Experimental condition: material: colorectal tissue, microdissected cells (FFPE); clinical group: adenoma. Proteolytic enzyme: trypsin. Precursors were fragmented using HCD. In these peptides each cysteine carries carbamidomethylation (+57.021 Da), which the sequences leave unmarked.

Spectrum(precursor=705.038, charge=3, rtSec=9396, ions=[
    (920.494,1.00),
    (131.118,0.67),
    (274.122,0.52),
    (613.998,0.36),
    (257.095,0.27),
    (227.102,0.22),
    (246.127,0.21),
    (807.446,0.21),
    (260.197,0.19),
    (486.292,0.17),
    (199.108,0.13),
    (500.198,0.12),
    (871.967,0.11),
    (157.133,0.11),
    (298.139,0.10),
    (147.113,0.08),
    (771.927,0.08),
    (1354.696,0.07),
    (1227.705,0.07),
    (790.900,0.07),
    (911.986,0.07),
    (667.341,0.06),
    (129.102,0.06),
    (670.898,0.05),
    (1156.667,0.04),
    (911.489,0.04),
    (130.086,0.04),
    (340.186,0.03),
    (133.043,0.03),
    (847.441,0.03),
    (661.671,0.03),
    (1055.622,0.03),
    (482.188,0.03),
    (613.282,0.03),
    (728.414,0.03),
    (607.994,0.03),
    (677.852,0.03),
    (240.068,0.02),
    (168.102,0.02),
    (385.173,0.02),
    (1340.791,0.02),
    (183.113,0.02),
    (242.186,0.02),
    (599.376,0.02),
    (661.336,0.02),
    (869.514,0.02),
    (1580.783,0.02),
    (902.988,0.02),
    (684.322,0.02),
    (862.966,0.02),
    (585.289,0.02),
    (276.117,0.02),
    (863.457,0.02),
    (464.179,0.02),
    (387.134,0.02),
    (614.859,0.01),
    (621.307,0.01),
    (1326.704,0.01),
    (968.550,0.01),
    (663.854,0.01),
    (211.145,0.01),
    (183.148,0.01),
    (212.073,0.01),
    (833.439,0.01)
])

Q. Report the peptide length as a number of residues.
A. Residues: 19.

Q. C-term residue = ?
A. K, that is, lysine.

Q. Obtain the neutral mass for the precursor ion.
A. In daltons, 2112.092, from (m/z − 1.00728) × 3.

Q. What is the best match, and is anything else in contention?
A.
1. LCPEASDIATSVRNLPELK [0.99]

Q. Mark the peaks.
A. 129.102: y1-H2O | 130.086: y1-NH3 | 133.043: C(cam) immonium | 147.113: y1 | 183.148: int. LP-CO | 199.108: int. PE-CO | 211.145: int. LP | 227.102: int. PE | 242.186: y2-H2O | 246.127: a2 | 260.197: y2 | 274.122: b2 | 298.139: int. PEA | 340.186: int. LPE | 385.173: int. PEAS | 387.134: int. CPE | 486.292: y4 | 500.198: int. PEASD | 599.376: y5 | 613.282: int. PEASDI | 613.998: y17+++ | 667.341: y18+++ | 670.898: y12++ | 728.414: y13++ | 771.927: y14++ | 807.446: y15++ | 862.966: y16-H2O++ | 863.457: y16-NH3++ | 869.514: y7 | 871.967: y16++ | 911.489: y17-H2O++ | 911.986: y17-NH3++ | 920.494: y17++ | 1055.622: y9 | 1156.667: y10 | 1227.705: y11 | 1340.791: y12